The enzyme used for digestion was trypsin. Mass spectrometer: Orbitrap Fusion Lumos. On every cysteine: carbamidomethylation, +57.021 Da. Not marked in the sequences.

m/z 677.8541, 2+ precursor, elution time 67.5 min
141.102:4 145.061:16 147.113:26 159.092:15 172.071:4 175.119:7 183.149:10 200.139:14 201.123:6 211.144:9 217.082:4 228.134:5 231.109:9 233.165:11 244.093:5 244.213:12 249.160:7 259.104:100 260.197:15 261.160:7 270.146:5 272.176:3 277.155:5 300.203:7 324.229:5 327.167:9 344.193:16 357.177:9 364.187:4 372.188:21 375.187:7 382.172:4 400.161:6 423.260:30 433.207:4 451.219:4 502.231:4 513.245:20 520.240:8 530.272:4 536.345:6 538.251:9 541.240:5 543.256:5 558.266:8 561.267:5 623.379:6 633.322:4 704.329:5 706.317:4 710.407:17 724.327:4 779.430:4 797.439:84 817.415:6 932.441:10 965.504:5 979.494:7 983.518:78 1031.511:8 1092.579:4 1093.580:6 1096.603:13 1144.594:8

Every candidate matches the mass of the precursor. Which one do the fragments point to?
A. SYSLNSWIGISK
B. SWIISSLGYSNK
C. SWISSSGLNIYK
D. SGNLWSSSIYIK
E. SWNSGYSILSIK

D, SGNLWSSSIYIK. Counting the matched b and y ions gives 2 for A, 2 for B, 4 for C, 14 for D and 2 for E.

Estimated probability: 0.99
Labelled peaks:
147.113  y1
260.197  y2
423.260  y3
536.345  y4
623.379  y5
710.407  y6
797.439  y7
983.518  y8
1096.603  y9
145.061  b2
259.104  b3
372.188  b4
558.266  b5
932.441  b9
779.430  y7-18
965.504  y8-18
541.240  b5-17
231.109  a3
344.193  a4
530.272  a5
172.071  int. GN
200.139  int. NL-28
201.123  int. SI
228.134  int. NL
249.160  int. IY-28
277.155  int. IY
364.187  int. SIY
375.187  int. SSSI
451.219  int. SSIY
159.092  immonium W